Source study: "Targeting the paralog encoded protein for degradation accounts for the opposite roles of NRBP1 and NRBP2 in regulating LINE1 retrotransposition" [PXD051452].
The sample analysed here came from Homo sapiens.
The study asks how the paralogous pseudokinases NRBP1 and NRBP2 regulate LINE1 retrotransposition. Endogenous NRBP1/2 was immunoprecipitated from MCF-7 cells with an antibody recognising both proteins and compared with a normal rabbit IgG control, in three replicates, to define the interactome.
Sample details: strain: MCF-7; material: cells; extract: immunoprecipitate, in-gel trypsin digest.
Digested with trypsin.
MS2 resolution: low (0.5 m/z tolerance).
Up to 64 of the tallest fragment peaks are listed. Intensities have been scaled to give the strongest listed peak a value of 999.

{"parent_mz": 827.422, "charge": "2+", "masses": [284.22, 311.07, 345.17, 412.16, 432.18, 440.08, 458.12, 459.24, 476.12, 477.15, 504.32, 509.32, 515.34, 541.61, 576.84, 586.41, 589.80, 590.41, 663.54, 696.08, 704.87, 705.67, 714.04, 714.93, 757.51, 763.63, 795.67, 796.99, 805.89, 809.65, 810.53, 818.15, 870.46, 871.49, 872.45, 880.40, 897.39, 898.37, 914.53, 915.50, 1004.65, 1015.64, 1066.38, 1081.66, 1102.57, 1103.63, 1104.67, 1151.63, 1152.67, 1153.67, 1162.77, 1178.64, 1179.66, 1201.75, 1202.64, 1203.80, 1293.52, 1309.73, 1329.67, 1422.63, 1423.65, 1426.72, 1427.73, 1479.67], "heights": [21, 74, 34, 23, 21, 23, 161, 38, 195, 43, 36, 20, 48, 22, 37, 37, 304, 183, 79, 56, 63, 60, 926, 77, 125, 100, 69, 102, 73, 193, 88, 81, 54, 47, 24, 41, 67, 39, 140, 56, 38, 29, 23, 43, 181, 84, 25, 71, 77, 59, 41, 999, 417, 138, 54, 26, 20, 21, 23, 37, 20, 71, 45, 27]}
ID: (+26.02)-SNTM(+15.99)PPNLGNAGLLGR
Reliability: 80%
Other candidates: none of these (20%)
Neutral mass: 1652.829 Da
Fragment matches:
311.07 → b3-18
345.17 → y3
458.12 → b4-18
476.12 → b4
477.15 → b4 iso1
515.34 → y5
586.41 → y6
589.80 → y12^2+
714.04 → y14^2+
757.51 → y8
818.15 → prec-18^2+
870.46 → y9
880.40 → b8-17
897.39 → b8
898.37 → b8 iso1
1081.66 → y11
1178.64 → y12
1179.66 → y12 iso1
1309.73 → b13
1422.63 → b14
1423.65 → b14 iso1
1426.72 → y14
1427.73 → y14 iso1
1479.67 → b15